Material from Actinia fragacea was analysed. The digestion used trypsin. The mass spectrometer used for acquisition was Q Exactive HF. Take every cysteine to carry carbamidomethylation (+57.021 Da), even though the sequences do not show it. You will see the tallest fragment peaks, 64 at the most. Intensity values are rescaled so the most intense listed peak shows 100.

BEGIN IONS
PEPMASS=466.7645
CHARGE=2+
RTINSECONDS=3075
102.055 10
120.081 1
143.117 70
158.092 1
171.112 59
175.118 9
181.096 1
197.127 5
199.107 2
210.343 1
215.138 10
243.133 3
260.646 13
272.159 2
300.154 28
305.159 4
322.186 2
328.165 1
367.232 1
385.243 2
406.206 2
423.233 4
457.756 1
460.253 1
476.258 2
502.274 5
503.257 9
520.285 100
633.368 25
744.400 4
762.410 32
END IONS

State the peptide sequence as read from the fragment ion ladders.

A neutral mass of 931.514 Da follows from the precursor at m/z 466.7645 with charge 2+.

y ions, from the C-terminus, starting at water plus a proton (19.018):
y1 175.118: +156.100 = R
y2 322.186: +147.068 = F
y3 423.233: +101.047 = T
y4 520.285: +97.052 = P
y5 633.368: +113.083 = L/I
y6 762.410: +129.042 = E
Last y ion to MH+: 170.11 = a gap that fits A + V, or G + L/I (order open)

b series, N-terminal end first, starting from the mass of a proton (1.007):
b2 171.112: +170.105 = a gap that fits A + V, or G + L/I (order open)
b3 300.154: +129.042 = E

Partial sequence: <gap 170.105>ELPTFR. Any L could be I.

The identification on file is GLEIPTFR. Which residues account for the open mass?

GL weighs 170.106, for the gap of 170.105.
The peptide's calculated mass is 931.513 Da.

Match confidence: almost certain, 99%
Fragment matches: 102.055 [Imm-E], 120.081 [Imm-F], 143.117 [a2+], 158.092 [y1-NH3+], 171.112 [b2+], 175.118 [y1+], 181.096 [PT-H2O internal], 199.107 [PT internal], 215.138 [LE-CO internal], 243.133 [LE internal], 260.646 [y4++], 272.159 [a3+], 300.154 [b3+], 305.159 [y2-NH3+], 322.186 [y2+], 406.206 [y3-NH3+], 423.233 [y3+], 457.756 [precursor-H2O++], 502.274 [y4-H2O+], 503.257 [y4-NH3+], 520.285 [y4+], 633.368 [y5+], 744.400 [y6-H2O+], 762.410 [y6+]